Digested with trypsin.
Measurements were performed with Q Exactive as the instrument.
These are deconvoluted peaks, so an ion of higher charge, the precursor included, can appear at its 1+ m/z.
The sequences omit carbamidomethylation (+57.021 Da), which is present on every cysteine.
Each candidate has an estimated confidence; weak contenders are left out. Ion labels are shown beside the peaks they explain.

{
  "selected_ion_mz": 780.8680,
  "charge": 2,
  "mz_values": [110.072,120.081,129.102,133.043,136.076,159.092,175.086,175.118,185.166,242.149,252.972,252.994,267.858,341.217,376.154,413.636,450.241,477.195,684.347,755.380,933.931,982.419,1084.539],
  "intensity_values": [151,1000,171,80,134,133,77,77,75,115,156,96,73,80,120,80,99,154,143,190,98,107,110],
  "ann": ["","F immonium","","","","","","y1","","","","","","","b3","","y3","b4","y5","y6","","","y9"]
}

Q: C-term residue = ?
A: Arginine, R.

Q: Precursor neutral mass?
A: It is 1559.721 Da, since (m/z − 1.00728) × 2 gives that value.

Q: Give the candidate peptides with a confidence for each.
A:
  [+42.0106]-ADFTSELASFFQR, 0.99

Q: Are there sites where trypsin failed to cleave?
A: None present.

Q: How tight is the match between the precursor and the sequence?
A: The error is -2.7 ppm, given a calculated m/z of 780.8701.

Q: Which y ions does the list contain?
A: y1, y3, y5, y6 and y9.

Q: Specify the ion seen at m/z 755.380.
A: The signal at m/z 755.380 corresponds to y6, namely the last 6 residues (ASFFQR), charge 1+.